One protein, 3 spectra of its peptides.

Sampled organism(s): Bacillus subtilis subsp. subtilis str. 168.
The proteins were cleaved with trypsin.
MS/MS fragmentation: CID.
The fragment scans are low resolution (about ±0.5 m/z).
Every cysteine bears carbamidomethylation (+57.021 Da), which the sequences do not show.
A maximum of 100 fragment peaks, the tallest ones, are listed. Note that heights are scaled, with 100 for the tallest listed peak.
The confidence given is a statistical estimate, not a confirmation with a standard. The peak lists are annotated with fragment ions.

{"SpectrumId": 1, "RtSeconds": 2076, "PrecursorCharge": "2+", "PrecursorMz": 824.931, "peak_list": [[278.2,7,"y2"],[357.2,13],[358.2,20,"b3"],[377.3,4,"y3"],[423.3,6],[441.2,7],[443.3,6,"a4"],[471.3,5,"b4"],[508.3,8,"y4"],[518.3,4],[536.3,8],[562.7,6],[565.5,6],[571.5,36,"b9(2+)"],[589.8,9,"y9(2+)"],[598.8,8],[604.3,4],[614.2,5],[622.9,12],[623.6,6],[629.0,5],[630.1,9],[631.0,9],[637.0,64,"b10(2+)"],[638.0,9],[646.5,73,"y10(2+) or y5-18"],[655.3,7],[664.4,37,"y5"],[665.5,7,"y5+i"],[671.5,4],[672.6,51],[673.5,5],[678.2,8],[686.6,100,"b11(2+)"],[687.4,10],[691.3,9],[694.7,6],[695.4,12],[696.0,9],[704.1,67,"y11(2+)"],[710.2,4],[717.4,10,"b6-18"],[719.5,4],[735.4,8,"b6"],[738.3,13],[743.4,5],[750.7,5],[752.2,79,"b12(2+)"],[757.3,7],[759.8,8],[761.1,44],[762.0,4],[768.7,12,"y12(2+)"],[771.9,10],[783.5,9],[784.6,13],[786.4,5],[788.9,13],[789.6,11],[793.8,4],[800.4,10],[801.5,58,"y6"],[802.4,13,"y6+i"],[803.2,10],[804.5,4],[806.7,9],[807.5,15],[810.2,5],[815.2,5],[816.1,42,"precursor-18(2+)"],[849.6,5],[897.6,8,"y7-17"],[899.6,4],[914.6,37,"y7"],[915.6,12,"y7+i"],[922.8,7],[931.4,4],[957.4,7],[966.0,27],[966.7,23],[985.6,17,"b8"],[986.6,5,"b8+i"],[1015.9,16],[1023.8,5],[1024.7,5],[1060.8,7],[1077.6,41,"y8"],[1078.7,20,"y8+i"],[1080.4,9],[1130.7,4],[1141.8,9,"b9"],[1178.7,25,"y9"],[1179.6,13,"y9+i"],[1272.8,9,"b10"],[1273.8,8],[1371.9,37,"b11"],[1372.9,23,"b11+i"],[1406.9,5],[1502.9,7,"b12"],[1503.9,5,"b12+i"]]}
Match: IEDLTYLHRMVMK
Estimated confidence: 99%

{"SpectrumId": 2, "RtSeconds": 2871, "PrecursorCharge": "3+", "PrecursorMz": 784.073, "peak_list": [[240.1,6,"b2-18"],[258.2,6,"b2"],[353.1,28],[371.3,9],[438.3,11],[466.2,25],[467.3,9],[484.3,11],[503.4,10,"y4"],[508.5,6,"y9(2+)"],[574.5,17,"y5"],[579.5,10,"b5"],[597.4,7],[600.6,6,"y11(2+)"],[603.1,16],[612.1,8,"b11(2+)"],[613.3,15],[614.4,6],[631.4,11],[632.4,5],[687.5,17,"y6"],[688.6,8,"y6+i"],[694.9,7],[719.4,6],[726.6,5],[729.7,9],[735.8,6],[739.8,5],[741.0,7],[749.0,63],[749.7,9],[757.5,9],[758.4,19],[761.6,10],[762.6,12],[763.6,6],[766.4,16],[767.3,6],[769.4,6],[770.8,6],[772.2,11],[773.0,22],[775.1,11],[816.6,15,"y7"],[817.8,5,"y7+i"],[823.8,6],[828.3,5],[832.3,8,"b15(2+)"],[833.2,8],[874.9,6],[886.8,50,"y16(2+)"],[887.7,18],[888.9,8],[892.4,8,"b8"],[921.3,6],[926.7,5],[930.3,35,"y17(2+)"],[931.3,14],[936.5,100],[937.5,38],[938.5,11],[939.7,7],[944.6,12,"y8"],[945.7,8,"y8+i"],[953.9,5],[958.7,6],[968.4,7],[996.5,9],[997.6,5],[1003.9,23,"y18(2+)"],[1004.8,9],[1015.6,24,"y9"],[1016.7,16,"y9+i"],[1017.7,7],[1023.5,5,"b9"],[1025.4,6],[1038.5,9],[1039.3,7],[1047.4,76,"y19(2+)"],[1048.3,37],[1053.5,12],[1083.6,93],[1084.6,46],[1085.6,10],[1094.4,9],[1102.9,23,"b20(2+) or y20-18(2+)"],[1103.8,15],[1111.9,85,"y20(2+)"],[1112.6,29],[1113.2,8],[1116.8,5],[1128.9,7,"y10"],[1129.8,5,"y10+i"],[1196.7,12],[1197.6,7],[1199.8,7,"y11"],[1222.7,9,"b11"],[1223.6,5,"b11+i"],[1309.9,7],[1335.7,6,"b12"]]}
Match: KESFSPSEMQAIAQELASLRK
Estimated confidence: 99%

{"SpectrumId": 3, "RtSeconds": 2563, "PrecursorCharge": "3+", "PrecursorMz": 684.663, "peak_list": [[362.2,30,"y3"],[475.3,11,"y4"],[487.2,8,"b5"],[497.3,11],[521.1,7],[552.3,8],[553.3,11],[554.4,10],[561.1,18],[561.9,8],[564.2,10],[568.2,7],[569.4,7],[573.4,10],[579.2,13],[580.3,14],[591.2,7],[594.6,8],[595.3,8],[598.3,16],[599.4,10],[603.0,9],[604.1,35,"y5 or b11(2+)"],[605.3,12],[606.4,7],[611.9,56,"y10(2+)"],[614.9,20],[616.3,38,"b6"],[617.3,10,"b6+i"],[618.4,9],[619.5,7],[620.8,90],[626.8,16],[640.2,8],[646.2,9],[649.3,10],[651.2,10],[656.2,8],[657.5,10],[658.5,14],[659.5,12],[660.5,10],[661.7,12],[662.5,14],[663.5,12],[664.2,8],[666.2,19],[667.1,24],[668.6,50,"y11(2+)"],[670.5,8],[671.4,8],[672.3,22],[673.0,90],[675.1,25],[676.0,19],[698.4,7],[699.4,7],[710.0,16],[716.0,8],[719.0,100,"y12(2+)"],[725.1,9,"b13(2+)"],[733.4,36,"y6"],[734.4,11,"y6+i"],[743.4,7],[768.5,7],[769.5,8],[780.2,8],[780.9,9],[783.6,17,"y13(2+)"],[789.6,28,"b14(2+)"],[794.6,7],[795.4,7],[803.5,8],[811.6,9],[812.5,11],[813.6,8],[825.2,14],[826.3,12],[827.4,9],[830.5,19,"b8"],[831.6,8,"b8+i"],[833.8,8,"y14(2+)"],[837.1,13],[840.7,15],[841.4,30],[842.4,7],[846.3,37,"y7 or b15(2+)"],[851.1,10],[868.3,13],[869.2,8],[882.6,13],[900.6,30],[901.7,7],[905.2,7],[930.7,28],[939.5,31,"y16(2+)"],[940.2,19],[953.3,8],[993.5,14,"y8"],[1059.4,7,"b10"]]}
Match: SSPNTETLTQM[Oxidation]IEEISQK
Estimated confidence: 99%

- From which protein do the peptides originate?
  UPF0435 protein YfkK (yfkK, O35019).

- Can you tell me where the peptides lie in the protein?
  SSPNTETLTQMIEEISQK (2-19), IEDLTYLHRMVMK (38-50), KESFSPSEMQAIAQELASLRK (51-71).

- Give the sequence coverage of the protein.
  Of the 71 residues in the protein, the peptides cover 52, or 73%.